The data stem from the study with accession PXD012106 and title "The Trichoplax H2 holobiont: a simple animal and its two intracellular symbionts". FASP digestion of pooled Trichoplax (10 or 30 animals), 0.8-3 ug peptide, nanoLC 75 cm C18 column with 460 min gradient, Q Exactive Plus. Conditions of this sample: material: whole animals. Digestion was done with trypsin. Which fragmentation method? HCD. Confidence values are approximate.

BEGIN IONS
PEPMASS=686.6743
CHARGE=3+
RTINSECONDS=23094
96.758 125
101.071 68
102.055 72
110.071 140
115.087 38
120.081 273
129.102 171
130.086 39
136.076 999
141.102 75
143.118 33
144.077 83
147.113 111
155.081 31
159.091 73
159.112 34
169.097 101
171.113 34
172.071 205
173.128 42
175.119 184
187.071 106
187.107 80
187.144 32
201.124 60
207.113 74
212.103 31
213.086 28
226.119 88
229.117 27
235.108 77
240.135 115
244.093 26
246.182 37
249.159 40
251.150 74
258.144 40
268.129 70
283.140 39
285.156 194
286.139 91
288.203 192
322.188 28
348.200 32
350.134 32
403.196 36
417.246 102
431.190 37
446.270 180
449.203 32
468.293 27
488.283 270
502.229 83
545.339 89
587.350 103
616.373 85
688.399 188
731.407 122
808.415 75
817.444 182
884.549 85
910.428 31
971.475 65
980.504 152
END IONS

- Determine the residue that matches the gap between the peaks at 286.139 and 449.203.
  It works out to 163.064, which fits tyrosine (Y) (residue mass 163.063).

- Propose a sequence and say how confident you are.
  EGVYAYLGGPAYETVAELR, probability 99%

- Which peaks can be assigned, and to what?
  175.119 y1
288.203 y2
417.246 y3
488.283 y4
587.350 y5
688.399 y6
817.444 y7
980.504 y8
187.071 b2
286.139 b3
449.203 b4
910.428 b9
268.129 b3-H2O
431.190 b4-H2O
502.229 b5-H2O
102.055 a1
258.144 a3
141.102 internal-PA-CO
143.118 internal-LG-CO
155.081 internal-GP
169.097 internal-PA
171.113 internal-LG
173.128 internal-TV-CO
201.124 internal-TV
207.113 internal-YA-CO
212.103 internal-GGP
226.119 internal-GPA
235.108 internal-YA
283.140 internal-GGPA
136.076 Imm-Y